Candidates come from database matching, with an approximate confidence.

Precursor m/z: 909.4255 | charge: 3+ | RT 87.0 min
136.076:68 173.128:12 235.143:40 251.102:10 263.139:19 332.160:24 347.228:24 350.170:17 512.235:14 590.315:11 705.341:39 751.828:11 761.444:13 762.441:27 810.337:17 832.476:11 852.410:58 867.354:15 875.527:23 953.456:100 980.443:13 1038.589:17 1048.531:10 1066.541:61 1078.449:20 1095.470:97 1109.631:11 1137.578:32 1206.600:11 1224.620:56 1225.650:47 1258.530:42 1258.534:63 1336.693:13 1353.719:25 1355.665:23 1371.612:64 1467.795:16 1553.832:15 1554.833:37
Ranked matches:
1) DSDHLNQGLDYLMSALTFDNETVK, very strong
Molecular formula: C117H180N30O43S
Monoisotopic mass: 2725.2541 Da
Precursor error: +0.2 ppm
Intensity explained: 63%
Bond coverage: 14 of 23
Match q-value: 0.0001
Residues whose order the peaks leave open: D1-Q7, N20-E21, T22-K24
Peak labels: 136.076 Imm-Y | 347.228 y3 | 590.315 y5 | 705.341 y6 | 751.828 b13 2+ | 810.337 b7 | 852.410 y7 | 867.354 b8 | 953.456 y8 | 980.443 b9 | 1048.531 y9-H2O | 1066.541 y9 | 1078.449 b10-NH3 | 1095.470 b10 | 1137.578 y10 | 1206.600 y11-H2O | 1224.620 y11 | 1258.534 b11 | 1371.612 b12

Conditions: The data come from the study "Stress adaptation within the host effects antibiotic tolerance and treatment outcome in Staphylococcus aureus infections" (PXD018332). Species of origin: Staphylococcus aureus. Cleaved with trypsin. MS instrument: Q Exactive.